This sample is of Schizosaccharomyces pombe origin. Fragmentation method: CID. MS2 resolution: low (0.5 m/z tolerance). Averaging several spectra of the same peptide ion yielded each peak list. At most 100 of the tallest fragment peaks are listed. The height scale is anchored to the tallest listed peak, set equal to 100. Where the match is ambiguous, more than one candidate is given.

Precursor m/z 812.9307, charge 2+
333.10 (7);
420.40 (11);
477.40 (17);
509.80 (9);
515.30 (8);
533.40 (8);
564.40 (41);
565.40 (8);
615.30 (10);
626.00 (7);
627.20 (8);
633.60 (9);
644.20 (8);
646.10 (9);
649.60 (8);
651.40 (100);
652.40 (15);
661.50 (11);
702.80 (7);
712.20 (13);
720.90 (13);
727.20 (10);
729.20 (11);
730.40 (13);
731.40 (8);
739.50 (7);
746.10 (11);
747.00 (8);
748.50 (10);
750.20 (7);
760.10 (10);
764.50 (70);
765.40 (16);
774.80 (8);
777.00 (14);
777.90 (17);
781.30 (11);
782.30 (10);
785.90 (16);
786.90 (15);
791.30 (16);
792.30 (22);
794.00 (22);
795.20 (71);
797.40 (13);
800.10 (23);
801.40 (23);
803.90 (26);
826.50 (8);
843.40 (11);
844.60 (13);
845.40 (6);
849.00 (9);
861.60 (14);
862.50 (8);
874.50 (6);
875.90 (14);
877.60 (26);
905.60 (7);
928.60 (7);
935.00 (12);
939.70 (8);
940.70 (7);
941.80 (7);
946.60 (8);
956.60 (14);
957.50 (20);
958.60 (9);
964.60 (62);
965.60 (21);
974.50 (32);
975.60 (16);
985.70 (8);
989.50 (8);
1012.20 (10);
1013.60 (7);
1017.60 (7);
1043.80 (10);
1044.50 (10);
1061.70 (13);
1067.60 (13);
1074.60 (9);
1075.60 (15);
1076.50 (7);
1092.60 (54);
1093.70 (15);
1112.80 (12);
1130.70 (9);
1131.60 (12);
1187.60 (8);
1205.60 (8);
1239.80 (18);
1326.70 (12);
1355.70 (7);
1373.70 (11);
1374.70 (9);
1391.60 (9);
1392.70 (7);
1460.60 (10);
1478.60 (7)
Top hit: ALNSFQSLLSSGSVSK
Confidence: 99%
Elemental formula: C70H117N19O25 | Calculated monoisotopic mass: 1623.8468 Da | Share of listed intensity explained: 51% | Backbone bonds with an ion: 11 of 15 | From protein: Universal stress protein A family protein C25B2.10 (SPBC25B2.10, O74782) | Protein positions: 248-263 | Organism: Schizosaccharomyces pombe | Order not fixed by the main ion series: A1-L2, S13-K16
Fragment annotation: 420.40 = y4 | 477.40 = y5 | 515.30 = b5-H2O | 533.40 = b5 | 564.40 = y6 | 565.40 = y6 isotope | 651.40 = y7 | 652.40 = y7 isotope | 661.50 = b6 | 720.90 = y14++ | 730.40 = b7-H2O | 748.50 = b7 | 764.50 = y8 | 765.40 = y8 isotope | 803.90 = prec-H2O++ | 861.60 = b8 | 862.50 = b8 isotope | 877.60 = y9 | 946.60 = y10-H2O or a9 | 956.60 = b9-H2O | 964.60 = y10 | 965.60 = y10 isotope | 974.50 = b9 | 975.60 = b9 isotope | 1061.70 = b10 | 1075.60 = y11-NH3 | 1076.50 = y11-NH3 isotope | 1092.60 = y11 | 1093.70 = y11 isotope | 1130.70 = b11-H2O | 1131.60 = b11-NH3 | 1187.60 = b12-H2O | 1205.60 = b12 | 1239.80 = y12 | 1326.70 = y13 | 1373.70 = b14-H2O | 1374.70 = b14-H2O isotope